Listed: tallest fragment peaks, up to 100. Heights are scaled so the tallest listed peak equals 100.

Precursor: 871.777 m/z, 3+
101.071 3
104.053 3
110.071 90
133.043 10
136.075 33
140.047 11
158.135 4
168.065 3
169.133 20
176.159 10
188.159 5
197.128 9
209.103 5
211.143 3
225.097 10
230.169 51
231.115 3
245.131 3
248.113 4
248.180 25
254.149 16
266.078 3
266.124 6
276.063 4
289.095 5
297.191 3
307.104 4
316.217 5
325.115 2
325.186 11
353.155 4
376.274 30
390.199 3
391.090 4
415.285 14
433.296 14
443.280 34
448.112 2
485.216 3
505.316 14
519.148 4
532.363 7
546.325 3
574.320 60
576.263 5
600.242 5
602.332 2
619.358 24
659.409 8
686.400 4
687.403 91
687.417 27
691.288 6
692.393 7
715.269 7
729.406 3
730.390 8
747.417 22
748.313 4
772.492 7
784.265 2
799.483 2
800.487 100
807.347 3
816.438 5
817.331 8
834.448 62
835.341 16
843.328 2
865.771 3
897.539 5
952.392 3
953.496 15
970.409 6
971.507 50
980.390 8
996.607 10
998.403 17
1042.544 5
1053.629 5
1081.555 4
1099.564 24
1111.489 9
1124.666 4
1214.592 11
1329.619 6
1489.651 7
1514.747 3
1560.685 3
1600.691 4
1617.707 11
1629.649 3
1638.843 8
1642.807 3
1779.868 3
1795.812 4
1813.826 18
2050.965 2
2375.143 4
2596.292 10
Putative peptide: [+229.1629]-NVMLLPVGAC[+57.0215]DDGAHSQNEK[+229.1629]
Confidence: 0.99
Modifications: a TMT 6/10/11-plex tag on the N-terminus, carbamidomethylation on C10 and a TMT 6/10/11-plex tag on K20
Chemical formula: C104[13C]8H183N29[15N]2O36S2
Share of listed intensity explained: 76%
Bonds covered: 18 of 19
Measured neutral mass: 2612.309 Da
Fragment ions:
| m/z | ion |
|---|---|
| 101.071 | imm. Q |
| 104.053 | imm. M |
| 110.071 | imm. H |
| 133.043 | imm. C(cam) |
| 169.133 | PV-CO internal |
| 197.128 | PV internal |
| 209.103 | AH internal |
| 211.143 | LP internal |
| 225.097 | HS internal |
| 230.169 | cleaved tag |
| 231.115 | VM internal |
| 245.131 | ML internal |
| 254.149 | PVG internal |
| 266.124 | GAH internal |
| 276.063 | C[+57.0215]D internal |
| 289.095 | GAC[+57.0215] internal |
| 316.217 | a_1 |
| 325.186 | PVGA internal |
| 353.155 | HSQ internal |
| 376.274 | y_1 |
| 391.090 | C[+57.0215]DD internal |
| 415.285 | a_2 |
| 443.280 | b_2 |
| 448.112 | C[+57.0215]DDG internal |
| 485.216 | PVGAC[+57.0215] internal |
| 505.316 | y_2 |
| 546.325 | a_3 |
| 574.320 | b_3 |
| 600.242 | PVGAC[+57.0215]D internal |
| 602.332 | y_3-NH3 |
| 619.358 | y_3 |
| 659.409 | a_4 |
| 687.403 | b_4 |
| 729.406 | y_4-H2O |
| 730.390 | y_4-NH3 |
| 747.417 | y_4 |
| 772.492 | a_5 |
| 800.487 | b_5 |
| 816.438 | y_5-H2O |
| 834.448 | y_5 |
| 865.771 | prec-H2O³⁺ |
| 897.539 | b_6 |
| 953.496 | y_6-H2O |
| 971.507 | y_6 |
| 996.607 | b_7 |
| 1042.544 | y_7 |
| 1053.629 | b_8 |
| 1081.555 | y_8-H2O |
| 1099.564 | y_8 |
| 1124.666 | b_9 |
| 1214.592 | y_9 |
| 1329.619 | y_10 |
| 1489.651 | y_11 |
| 1514.747 | b_12 |
| 1560.685 | y_12 |
| 1600.691 | y_13-NH3 |
| 1617.707 | y_13 |
| 1642.807 | b_14 |
| 1779.868 | b_15 |
| 1795.812 | y_15-H2O |
| 1813.826 | y_15 |

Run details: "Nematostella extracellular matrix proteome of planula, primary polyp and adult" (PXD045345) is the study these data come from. Source species: Nematostella vectensis. Recorded for this sample: material: decellularized mesoglea (extracellular matrix). Proteolysis: trypsin. Which instrument? Q Exactive.